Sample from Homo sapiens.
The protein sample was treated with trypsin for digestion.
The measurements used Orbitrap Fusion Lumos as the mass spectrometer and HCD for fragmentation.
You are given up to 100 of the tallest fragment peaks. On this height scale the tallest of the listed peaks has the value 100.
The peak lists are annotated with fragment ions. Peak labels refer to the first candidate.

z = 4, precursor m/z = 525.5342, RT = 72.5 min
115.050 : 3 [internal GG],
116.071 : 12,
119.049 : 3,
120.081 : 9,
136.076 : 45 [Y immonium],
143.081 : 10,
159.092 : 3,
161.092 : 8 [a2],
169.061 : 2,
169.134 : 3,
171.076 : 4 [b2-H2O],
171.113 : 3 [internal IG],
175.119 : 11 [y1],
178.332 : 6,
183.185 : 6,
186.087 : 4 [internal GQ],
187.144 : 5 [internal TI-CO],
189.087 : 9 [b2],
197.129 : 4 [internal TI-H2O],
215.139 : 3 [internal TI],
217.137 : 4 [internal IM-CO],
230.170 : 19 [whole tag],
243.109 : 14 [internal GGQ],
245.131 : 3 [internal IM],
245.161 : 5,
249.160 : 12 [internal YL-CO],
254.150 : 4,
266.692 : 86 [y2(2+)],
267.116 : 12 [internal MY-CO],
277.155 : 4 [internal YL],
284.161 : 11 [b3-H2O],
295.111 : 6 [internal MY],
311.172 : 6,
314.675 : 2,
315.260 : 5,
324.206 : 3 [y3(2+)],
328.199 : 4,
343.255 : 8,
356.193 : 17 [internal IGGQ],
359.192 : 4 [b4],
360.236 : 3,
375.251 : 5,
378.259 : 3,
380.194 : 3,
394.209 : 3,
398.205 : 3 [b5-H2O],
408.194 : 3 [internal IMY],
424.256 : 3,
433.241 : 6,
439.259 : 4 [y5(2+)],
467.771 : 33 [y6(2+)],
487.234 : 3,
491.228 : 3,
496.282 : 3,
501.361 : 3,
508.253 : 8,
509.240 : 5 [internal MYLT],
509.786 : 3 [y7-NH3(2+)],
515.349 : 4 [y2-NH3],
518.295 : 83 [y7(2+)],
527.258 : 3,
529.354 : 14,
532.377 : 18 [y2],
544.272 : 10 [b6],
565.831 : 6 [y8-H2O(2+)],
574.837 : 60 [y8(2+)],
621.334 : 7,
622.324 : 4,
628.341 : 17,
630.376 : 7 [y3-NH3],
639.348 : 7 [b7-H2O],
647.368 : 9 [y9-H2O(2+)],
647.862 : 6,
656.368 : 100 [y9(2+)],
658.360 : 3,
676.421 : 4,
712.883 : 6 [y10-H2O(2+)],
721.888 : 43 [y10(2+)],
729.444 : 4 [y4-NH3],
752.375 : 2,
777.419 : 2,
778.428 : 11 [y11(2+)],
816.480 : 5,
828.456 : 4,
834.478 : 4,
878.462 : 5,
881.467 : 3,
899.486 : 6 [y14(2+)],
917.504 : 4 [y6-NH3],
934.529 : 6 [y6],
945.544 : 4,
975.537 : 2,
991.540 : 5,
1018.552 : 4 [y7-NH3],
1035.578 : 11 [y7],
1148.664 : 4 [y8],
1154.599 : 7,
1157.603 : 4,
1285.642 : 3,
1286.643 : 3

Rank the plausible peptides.
STIGGQIMYLTGMVDK[TMT6plex]R
ID confidence: 99%